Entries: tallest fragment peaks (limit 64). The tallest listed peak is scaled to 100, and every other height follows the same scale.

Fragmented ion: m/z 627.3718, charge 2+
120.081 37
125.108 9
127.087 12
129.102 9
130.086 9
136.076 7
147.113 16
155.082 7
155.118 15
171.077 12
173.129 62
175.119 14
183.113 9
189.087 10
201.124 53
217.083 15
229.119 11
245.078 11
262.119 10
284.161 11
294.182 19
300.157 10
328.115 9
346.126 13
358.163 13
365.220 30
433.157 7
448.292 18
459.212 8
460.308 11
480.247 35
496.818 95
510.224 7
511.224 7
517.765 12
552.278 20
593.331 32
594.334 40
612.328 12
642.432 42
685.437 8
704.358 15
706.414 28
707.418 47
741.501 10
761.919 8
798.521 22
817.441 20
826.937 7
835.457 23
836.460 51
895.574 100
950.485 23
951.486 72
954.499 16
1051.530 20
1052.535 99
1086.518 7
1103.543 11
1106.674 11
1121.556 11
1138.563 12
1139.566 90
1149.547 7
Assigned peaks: immonium F at 120.081; y1+ at 175.119; b3+ at 262.119; y9++ at 448.292; y10++ at 496.818; y6+ at 642.432; y7+ at 741.501; y8+ at 798.521; b10-H2O+ at 835.457; y9+ at 895.574; y12+ at 1106.674
Candidate: FGGPPGVGALLLR
Certainty: 0.99
Modifications: none
Formula: C59H96N16O14
Monoisotopic mass: 1252.7292 Da
Explained intensity: 25%
From protein: IscS-like cysteine desulfurase (iscS, P9WQ71)
Location: 206-218
Species: Mycobacterium tuberculosis
Observed mass: 1252.729 Da
Likely also present: LSTDELLDAFK (2+), giving y1+ at 147.113; b2+ at 201.124; y2+ at 294.182; y3+ at 365.220; y4+ at 480.247; y5+ at 593.331; y6+ at 706.414; y8+ at 950.485; y9+ at 1051.530; y10+ at 1138.563

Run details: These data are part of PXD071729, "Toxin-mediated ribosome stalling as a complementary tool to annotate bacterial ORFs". In terms of species, the sample is from Mycobacterium tuberculosis H37Rv. Proteolytic enzyme: trypsin. The spectra were recorded on Orbitrap Eclipse.